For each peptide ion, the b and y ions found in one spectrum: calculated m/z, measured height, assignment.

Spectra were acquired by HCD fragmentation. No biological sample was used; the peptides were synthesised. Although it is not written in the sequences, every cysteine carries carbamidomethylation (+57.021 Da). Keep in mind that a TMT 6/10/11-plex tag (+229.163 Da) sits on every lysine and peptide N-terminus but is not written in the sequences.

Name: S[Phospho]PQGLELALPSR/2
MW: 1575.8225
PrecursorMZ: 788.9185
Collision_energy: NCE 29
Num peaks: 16
175.119 26 y1
359.204 26 y3
397.169 100 b1
472.288 13 y4
543.325 5 y5
590.838 4 y11++
622.280 8 b3
656.409 18 y6
785.452 8 y7
792.385 5 b5
921.428 7 b6
955.557 13 y9
1105.549 8 b8
1180.668 86 y11
1218.633 12 b9
1402.718 5 b11

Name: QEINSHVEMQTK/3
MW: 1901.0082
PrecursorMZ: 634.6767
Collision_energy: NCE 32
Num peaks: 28
358.229 2 b1
368.715 2 y4++
376.276 19 y1
469.748 100 b6++
477.323 39 y2
482.770 1 y6++
487.271 6 b2
519.282 49 b7++
551.300 7 y7++
583.804 89 b8++
594.816 2 y8++
600.355 8 b3
605.382 40 y3
649.324 21 b9++
651.837 1 y9++
708.379 2 y10++
713.353 14 b10++
714.398 18 b4
736.422 48 y4
763.877 3 b11++
772.901 2 y11++
801.430 56 b5
865.465 88 y5
938.489 12 b6
964.534 32 y6
1037.558 2 b7
1101.592 1 y7
1166.600 1 b8

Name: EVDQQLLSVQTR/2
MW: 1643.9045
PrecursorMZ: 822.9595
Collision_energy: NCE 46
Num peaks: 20
175.119 51 y1
276.167 13 y2
352.208 5 y6++
359.213 86 b1
404.225 9 y3
458.281 30 b2
503.294 7 y4
573.308 100 b3
590.326 29 y5
701.367 45 b4
703.410 7 y6
816.494 6 y7
829.425 60 b5
942.509 17 b6
944.552 3 y8
1055.593 8 b7
1072.611 17 y9
1142.625 2 b8
1187.638 4 y10
1286.706 3 y11

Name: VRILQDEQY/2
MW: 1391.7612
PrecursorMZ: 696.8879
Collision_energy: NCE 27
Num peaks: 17
182.081 6 y1
310.140 6 y2
329.239 2 b1
356.258 1 b4++
420.287 7 b5++
439.182 1 y3
477.800 92 b6++
485.340 3 b2
542.322 37 b7++
598.424 2 b3
606.351 100 b8++
682.268 2 y5
711.508 7 b4
839.566 7 b5
954.593 11 b6
1083.636 17 b7
1211.695 6 b8

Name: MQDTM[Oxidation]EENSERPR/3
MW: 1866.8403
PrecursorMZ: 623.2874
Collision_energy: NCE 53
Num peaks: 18
175.119 66 y1
214.640 16 y3++
272.172 96 y2
279.161 8 y4++
322.677 7 y5++
361.211 100 b1
379.699 16 y6++
428.273 7 y3
444.220 7 y7++
489.269 51 b2
508.741 3 y8++
557.315 3 y4
604.296 94 b3
644.347 3 y5
705.344 20 b4
758.390 2 y6
887.433 1 y7
981.422 2 b6

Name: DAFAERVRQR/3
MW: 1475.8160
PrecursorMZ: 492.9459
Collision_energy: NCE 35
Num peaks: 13
175.119 100 y1
279.677 8 y4++
303.178 19 y2
345.197 58 b1
357.728 27 y5++
416.234 36 b2
460.245 25 b6++
563.303 39 b3
566.820 67 y9++
587.830 20 b8++
634.340 32 b4
651.859 41 b9++
763.382 24 b5

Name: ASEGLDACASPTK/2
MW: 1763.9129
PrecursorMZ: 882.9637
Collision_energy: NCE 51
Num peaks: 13
301.207 100 b1
376.276 49 y1
388.239 64 b2
477.323 17 y2
517.282 69 b3
574.303 67 b4
574.376 17 y3
661.408 7 y4
687.387 19 b5
732.445 1 y5
802.414 89 b6
873.452 12 b7
1033.482 4 b8

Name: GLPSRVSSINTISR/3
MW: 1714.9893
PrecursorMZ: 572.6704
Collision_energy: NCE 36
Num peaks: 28
175.119 92 y1
262.151 15 y2
287.192 19 b1
370.734 48 b5++
375.235 10 y3
400.276 100 b2
420.269 6 b6++
463.785 6 b7++
476.283 21 y4
497.328 4 b3
507.301 23 b8++
563.843 35 b9++
566.825 6 y10++
584.361 21 b4
590.326 56 y5
620.864 79 b10++
658.868 33 y12++
671.388 98 b11++
703.410 27 y6
715.410 12 y13++
727.930 29 b12++
771.446 44 b13++
790.442 38 y7
877.474 81 y8
976.542 46 y9
1013.594 2 b8
1240.721 2 b10
1341.769 4 b11

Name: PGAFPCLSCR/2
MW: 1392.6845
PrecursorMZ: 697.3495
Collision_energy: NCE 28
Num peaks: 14
175.119 57 y1
335.150 8 y2
384.244 27 b2
422.182 10 y3
455.282 64 b3
535.266 12 y4
602.350 100 b4
792.349 67 y6
859.433 40 b6
939.418 29 y7
972.517 20 b7
1010.455 14 y8
1059.549 17 b8
1067.476 31 y9

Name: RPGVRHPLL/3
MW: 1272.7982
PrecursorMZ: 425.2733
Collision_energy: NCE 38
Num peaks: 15
132.102 11 y1
193.639 29 b1++
245.186 21 y2
318.203 7 y5++
320.211 7 b4++
342.239 21 y3
386.271 11 b1
398.261 68 b5++
444.774 100 y8++
466.791 14 b6++
479.298 7 y4
515.317 7 b7++
639.414 7 b4
795.515 4 b5
888.541 25 y8

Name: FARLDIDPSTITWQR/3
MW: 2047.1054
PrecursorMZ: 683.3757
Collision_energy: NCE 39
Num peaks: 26
175.119 26 y1
302.692 18 b3++
303.178 4 y2
359.234 2 b4++
377.239 8 b1
416.748 91 b5++
448.276 7 b2
473.290 6 b6++
489.257 5 y3
530.803 100 b7++
579.329 2 b8++
590.305 12 y4
604.377 4 b3
622.845 5 b9++
673.369 7 b10++
703.389 7 y5
729.911 2 b11++
780.435 2 b12++
804.436 9 y6
832.488 8 b5
873.475 1 b13++
891.468 12 y7
988.521 90 y8
1060.599 13 b7
1103.548 3 y9
1216.632 4 y10

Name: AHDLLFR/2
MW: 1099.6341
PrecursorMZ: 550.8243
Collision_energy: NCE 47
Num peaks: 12
175.119 96 y1
301.207 25 b1
322.187 12 y2
333.692 8 b4++
435.271 5 y3
438.266 17 b2
548.355 41 y4
553.293 100 b3
663.382 8 y5
666.377 21 b4
779.461 4 b5
800.441 4 y6

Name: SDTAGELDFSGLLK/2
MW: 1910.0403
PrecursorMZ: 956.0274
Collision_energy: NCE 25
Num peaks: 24
317.202 10 b1
376.276 100 y1
432.229 42 b2
489.360 36 y2
533.277 13 b3
602.444 4 y3
604.314 19 b4
659.465 15 y4
661.335 7 b5
746.497 15 y5
790.378 23 b6
893.566 60 y6
903.462 20 b7
1008.593 24 y7
1018.489 59 b8
1121.677 14 y8
1165.557 7 b9
1250.719 4 y9
1252.589 5 b10
1307.741 9 y10
1378.778 6 y11
1422.695 14 b12
1479.826 21 y12
1594.853 3 y13